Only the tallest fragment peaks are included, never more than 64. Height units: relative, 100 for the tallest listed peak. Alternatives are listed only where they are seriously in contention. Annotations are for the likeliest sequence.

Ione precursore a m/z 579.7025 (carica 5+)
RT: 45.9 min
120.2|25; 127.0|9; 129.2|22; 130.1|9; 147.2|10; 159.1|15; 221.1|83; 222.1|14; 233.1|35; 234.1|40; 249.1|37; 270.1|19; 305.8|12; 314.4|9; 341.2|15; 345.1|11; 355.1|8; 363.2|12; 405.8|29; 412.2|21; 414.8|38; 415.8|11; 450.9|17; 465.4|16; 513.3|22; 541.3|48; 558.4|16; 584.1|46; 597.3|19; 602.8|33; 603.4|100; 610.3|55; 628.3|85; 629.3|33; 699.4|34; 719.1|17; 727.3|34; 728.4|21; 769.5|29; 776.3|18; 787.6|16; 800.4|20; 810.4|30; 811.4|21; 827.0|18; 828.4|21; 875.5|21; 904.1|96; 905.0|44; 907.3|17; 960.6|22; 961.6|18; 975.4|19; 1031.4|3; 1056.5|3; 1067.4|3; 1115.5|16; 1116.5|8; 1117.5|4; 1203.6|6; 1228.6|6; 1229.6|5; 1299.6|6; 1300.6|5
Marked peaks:
147.2  y1
234.1  y2
363.2  y3
776.3  y7
907.3  y8
1115.5  y10
558.4  y10^2
1228.6  y11
1299.6  y12
719.1  y13^2
769.5  y14^2
827.0  y15^2
875.5  y16^2
584.1  y16^3
904.1  y17^2
960.6  y18^2
270.1  b2
341.2  b3
412.2  b4
541.3  b5
628.3  b6
727.3  b7
828.4  b8
414.8  b8^2
975.4  b9
345.1  y3-H2O
610.3  b6-H2O
810.4  b8-H2O
699.4  a7
800.4  a8
129.2  a1 or y1-H2O
513.3  a5 or y14^3
120.2  immonium F
629.3  b6 iso1
1116.5  y10 iso1
1229.6  y11 iso1
1300.6  y12 iso1
Top candidate: RLAAESVTFIGPDTHAIHAMGDKIESK (prob. 0.99)
Mods: none | Molecular formula: C126H204N36O40S | Calculated monoisotopic mass: 2893.4756 Da | Mass error: +0.2 ppm | Intensity explained: 62% | Bond coverage: 21 of 26 | Taxon: Xenopus laevis | Neutral mass: 2893.476 Da | Order not shown by the fragments: R1-L2, H18-A19, G21-I24

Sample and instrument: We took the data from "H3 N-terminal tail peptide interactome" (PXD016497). This one is from Xenopus laevis. Experimental condition: material: egg extract; extract: biotinylated H3.3 N-terminal tail peptide pull-down, streptavidin beads. Cleaved with trypsin. Precursors were fragmented using HCD; instrument: Orbitrap Fusion. Fragment tolerance: 0.5 m/z.